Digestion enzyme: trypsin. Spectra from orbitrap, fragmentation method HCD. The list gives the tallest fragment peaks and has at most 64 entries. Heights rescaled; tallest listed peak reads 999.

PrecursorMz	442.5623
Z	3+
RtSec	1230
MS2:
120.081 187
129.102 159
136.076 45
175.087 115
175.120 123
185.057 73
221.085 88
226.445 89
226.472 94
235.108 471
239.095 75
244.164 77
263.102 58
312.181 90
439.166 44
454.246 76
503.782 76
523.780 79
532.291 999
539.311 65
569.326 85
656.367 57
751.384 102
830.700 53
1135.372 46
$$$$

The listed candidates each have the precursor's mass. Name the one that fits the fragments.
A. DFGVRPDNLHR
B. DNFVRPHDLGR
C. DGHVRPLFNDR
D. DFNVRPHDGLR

A. In terms of matched b and y ions, the counts are 8 for A, 1 for B, 1 for C and 3 for D.

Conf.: 99%
Fragment annotation: y1 175.12; y2 312.18; y4 539.31; y6 751.38; y7++ 454.25; y8++ 503.78; y9++ 532.29; b2 263.10; y9-NH3++ 523.78; a2 235.11; F immonium 120.08